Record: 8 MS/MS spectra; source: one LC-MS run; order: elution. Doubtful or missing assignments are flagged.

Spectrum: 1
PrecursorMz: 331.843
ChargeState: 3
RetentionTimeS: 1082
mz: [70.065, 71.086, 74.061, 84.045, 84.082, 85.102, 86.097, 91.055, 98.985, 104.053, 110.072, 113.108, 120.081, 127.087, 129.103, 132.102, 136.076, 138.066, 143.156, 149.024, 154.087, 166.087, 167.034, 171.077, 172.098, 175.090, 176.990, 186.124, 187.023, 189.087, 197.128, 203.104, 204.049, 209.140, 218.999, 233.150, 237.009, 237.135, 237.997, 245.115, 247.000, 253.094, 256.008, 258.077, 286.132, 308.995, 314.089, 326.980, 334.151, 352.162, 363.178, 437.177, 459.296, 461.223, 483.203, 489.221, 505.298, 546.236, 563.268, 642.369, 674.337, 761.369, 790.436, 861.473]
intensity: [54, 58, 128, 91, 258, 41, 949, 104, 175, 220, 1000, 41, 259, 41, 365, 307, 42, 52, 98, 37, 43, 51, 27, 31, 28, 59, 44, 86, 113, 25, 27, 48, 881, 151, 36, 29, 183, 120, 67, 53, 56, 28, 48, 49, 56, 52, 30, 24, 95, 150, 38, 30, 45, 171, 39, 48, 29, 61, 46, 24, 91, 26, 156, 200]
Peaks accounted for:
- immonium T, 74.061
- immonium K-NH3, 84.082
- immonium L/I, 86.097
- immonium H, 110.072
- y1+, 132.102
- a2+, 209.140
- y2+, 233.150
- b2+, 237.135
- b4++, 245.115
- b3-H2O+, 334.151
- b3+, 352.162
- a4+, 461.223
- b4+, 489.221
- y5+, 505.298
- b6+, 674.337
- b7+, 761.369
Candidates, best first:
#1 HVDHGKSTL, probability 0.99
Explained intensity: 45%
Backbone bonds with an ion: 6 of 8
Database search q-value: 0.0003

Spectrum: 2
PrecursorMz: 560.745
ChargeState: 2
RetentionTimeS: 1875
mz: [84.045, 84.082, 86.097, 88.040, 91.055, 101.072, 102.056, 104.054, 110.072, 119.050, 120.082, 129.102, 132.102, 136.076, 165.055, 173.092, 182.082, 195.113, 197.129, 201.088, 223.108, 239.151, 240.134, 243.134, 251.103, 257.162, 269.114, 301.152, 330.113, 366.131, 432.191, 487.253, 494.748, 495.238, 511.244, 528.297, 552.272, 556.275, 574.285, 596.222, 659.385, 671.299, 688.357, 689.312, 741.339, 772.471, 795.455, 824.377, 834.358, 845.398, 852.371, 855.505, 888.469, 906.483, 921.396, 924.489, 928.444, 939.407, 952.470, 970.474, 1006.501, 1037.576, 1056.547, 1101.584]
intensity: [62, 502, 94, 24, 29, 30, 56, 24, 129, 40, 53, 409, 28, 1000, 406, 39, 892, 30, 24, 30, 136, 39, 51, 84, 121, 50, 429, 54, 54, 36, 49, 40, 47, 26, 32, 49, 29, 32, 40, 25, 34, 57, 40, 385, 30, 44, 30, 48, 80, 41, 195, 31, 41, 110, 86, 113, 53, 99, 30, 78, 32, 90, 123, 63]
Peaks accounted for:
- immonium E-H2O, 84.045
- immonium K-NH3, 84.082
- immonium D, 88.040
- immonium Q, 101.072
- immonium E, 102.056
- immonium Y, 136.076
- y1+, 182.082
- b2-H2O+, 239.151
- b2-NH3+, 240.134
- y2-H2O+, 251.103
- b2+, 257.162
- y2+, 269.114
- SDY internal, 366.131
- b4+, 487.253
- b5-H2O+, 556.275
- b5+, 574.285
- b6-H2O+, 671.299
- b6+, 689.312
- a7+, 824.377
- b7-H2O+, 834.358
- b7+, 852.371
- b8-H2O+, 921.396
- b8+, 939.407
Candidates, best first:
#1 KQTESDYSY, probability 0.99
Explained intensity: 60%
Backbone bonds with an ion: 6 of 8
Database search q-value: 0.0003
Species: Homo sapiens

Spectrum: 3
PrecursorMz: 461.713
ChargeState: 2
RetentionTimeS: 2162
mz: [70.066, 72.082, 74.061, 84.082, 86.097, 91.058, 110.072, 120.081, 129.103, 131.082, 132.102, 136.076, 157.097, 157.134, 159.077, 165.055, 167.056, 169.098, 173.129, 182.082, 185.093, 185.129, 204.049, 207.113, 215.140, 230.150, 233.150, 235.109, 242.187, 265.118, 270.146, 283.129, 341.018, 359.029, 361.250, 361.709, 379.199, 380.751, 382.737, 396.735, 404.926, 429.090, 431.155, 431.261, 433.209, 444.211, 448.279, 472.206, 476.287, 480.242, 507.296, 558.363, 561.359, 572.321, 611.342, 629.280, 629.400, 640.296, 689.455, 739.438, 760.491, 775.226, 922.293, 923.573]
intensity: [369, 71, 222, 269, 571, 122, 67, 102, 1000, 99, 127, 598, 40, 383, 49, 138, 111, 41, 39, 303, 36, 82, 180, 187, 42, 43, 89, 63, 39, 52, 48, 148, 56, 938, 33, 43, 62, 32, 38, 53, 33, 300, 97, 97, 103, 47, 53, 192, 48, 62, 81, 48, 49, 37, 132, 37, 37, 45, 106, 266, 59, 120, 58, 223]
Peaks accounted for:
- immonium P, 70.066
- immonium T, 74.061
- immonium Y, 136.076
- a2+, 157.097
- y1+, 182.082
- b2+, 185.093
- y2-H2O+, 265.118
- PAT internal, 270.146
- y2+, 283.129
- y4-H2O+, 433.209
- a5+, 444.211
- b5+, 472.206
- b7+, 640.296
Candidates, best first:
#1 PSTGEPATY, probability 0.98
Explained intensity: 24%
Backbone bonds with an ion: 4 of 8
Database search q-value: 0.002
Species: Homo sapiens

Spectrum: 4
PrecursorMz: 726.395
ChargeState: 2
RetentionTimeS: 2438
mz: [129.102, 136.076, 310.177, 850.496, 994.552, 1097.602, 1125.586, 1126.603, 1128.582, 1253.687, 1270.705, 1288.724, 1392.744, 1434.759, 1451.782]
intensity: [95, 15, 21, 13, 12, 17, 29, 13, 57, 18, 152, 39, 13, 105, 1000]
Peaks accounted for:
- immonium Y, 136.076
- y2+, 310.177
- b7-NH3+, 850.496
- b9-NH3+, 994.552
- b10-NH3+, 1125.586
- b11-NH3+, 1253.687
- b11+, 1270.705
- precursor+, 1451.782
Candidates, best first:
#1 RVNREIVSGMKY, probability 0.60

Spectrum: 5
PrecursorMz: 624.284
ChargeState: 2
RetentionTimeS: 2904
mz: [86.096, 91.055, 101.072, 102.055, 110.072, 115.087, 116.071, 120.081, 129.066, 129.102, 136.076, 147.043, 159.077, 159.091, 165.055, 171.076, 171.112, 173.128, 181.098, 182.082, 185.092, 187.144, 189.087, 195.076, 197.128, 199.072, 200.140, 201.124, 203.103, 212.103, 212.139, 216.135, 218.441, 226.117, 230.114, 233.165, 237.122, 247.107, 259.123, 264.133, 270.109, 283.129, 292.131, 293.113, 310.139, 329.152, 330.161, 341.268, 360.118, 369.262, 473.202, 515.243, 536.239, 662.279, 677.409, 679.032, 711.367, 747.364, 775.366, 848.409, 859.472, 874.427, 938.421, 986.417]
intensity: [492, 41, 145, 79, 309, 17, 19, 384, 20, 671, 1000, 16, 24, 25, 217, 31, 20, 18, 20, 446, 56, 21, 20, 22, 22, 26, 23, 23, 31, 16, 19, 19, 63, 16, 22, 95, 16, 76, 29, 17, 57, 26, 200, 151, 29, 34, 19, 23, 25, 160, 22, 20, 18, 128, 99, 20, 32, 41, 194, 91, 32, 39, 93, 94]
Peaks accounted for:
- immonium L/I, 86.096
- immonium Q, 101.072
- immonium Y, 136.076
- y1+, 182.082
- SP internal, 185.092
- b2+, 216.135
- y2-H2O+, 292.131
- y2-NH3+, 293.113
- y2+, 310.139
- y3+, 473.202
- b5+, 515.243
- b6+, 662.279
- b7-CH4SO+, 711.367
- a7+, 747.364
- b7+, 775.366
- b8-CH4SO+, 874.427
- b8+, 938.421
Candidates, best first:
#1 KSSPDM(+15.99)LYQY, probability 0.99
Explained intensity: 50%
Backbone bonds with an ion: 6 of 9
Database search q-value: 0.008
Species: Homo sapiens

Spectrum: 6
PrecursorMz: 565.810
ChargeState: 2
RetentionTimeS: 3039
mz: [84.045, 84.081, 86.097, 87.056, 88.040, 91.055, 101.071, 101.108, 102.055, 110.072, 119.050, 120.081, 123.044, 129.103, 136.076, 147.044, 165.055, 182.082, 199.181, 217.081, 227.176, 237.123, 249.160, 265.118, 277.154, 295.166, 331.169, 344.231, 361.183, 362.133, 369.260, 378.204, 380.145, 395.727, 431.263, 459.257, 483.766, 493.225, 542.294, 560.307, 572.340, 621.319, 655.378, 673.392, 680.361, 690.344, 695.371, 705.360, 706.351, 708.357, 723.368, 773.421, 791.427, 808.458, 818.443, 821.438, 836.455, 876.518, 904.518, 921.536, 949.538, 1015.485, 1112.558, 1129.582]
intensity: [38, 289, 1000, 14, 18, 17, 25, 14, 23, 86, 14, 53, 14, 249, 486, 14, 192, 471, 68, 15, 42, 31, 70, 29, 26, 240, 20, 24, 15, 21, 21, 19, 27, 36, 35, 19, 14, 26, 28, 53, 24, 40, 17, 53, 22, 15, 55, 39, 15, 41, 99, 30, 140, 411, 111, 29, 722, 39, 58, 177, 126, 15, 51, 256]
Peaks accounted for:
- immonium K-NH3, 84.081
- immonium L/I, 86.097
- immonium D, 88.040
- a1+, 101.108
- immonium Y, 136.076
- y1+, 182.082
- LL-CO internal, 199.181
- DT internal, 217.081
- LL internal, 227.176
- TY-CO internal, 237.123
- TY internal, 265.118
- y2-H2O+, 277.154
- y2+, 295.166
- b3+, 344.231
- DTY-H2O internal, 362.133
- TYL internal, 378.204
- DTY internal, 380.145
- a4+, 431.263
- b4+, 459.257
- b5-H2O+, 542.294
- b5+, 560.307
- a6+, 695.371
- b6-H2O+, 705.360
- b6+, 723.368
- a7+, 808.458
- b7-H2O+, 818.443
- b7+, 836.455
- b8+, 949.538
Candidates, best first:
#1 KSKDTYLLY, probability 0.99
Explained intensity: 70%
Backbone bonds with an ion: 6 of 8
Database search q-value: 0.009
Species: Homo sapiens

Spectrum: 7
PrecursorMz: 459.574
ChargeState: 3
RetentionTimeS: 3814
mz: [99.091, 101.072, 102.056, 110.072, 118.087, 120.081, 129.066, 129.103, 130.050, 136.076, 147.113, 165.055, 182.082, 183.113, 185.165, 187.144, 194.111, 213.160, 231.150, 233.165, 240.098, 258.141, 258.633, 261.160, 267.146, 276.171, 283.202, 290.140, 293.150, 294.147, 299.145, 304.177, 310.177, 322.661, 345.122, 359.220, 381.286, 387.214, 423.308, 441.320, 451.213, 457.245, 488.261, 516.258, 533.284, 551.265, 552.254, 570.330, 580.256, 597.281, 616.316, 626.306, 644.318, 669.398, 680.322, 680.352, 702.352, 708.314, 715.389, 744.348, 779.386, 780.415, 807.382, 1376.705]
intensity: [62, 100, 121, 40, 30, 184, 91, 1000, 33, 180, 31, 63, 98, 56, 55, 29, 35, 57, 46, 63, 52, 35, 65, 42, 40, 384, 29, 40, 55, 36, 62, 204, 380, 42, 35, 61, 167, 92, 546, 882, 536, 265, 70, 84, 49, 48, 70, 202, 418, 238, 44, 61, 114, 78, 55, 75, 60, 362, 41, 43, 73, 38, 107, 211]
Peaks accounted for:
- immonium Q, 101.072
- immonium E, 102.056
- immonium F, 120.081
- immonium Y, 136.076
- y1+, 182.082
- y2-NH3+, 293.150
- b2+, 304.177
- y2+, 310.177
- b3-CH4SO+, 387.214
- b3+, 451.213
- y3+, 457.245
- b4-CH4SO+, 516.258
- y4+, 570.330
- b4+, 580.256
- b5-CH4SO+, 644.318
- y5+, 669.398
- a5+, 680.322
- b5+, 708.314
- a6+, 779.386
- b6+, 807.382
- precursor+, 1376.705
Candidates, best first:
#1 RFM(+15.99)EQVIFKY, probability 0.99
Explained intensity: 44%
Backbone bonds with an ion: 8 of 9
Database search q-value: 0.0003
Species: Homo sapiens

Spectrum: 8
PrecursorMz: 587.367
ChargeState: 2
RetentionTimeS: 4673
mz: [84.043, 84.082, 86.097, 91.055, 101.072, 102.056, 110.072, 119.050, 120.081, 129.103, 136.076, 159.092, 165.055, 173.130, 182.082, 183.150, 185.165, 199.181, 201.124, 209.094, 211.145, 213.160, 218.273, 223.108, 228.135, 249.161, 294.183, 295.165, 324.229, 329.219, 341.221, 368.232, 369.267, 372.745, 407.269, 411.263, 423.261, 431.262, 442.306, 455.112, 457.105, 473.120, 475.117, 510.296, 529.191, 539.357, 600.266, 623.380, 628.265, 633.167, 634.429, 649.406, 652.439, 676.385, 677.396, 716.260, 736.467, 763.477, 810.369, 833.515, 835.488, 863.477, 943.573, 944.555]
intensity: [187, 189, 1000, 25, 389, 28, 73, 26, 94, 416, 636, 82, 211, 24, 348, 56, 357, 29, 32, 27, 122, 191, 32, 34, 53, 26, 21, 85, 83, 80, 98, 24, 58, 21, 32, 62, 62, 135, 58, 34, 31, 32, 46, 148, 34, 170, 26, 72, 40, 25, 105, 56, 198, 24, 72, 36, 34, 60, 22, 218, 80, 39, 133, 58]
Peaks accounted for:
- immonium Q-NH3, 84.043
- immonium K-NH3, 84.082
- immonium L/I, 86.097
- immonium Q, 101.072
- immonium Y, 136.076
- IS-CO internal, 173.130
- y1+, 182.082
- PI-CO internal, 183.150
- a2+, 185.165
- IS internal, 201.124
- PI internal, 211.145
- b2+, 213.160
- VQ internal, 228.135
- y2+, 295.165
- PII internal, 324.229
- ISK internal, 329.219
- b3+, 341.221
- PIIS internal, 411.263
- y3+, 423.261
- IISK internal, 442.306
- y4+, 510.296
- PIISK internal, 539.357
- y5+, 623.380
- PIISKL internal, 652.439
- y6+, 736.467
- y7+, 833.515
- y8-H2O+, 943.573
- y8-NH3+, 944.555
Candidates, best first:
#1 IVQPIISKLY, probability 0.99
Explained intensity: 70%
Backbone bonds with an ion: 8 of 9
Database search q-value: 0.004
Species: Homo sapiens

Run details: This one is from Homo sapiens. The study maps the MHC class I immunopeptidome of human melanoma to identify tumor antigens for immunotherapy. HLA class I-bound peptides were immunopurified and sequenced by LC-MS/MS, and the peptides were identified against sample-specific databases built from RNA-sequencing. The deposited runs come from several melanoma samples (cell lines or tumor tissues), each injected once or twice, with no treatment groups. Protease treatment was omitted before the peptides were measured. MS used: orbitrap.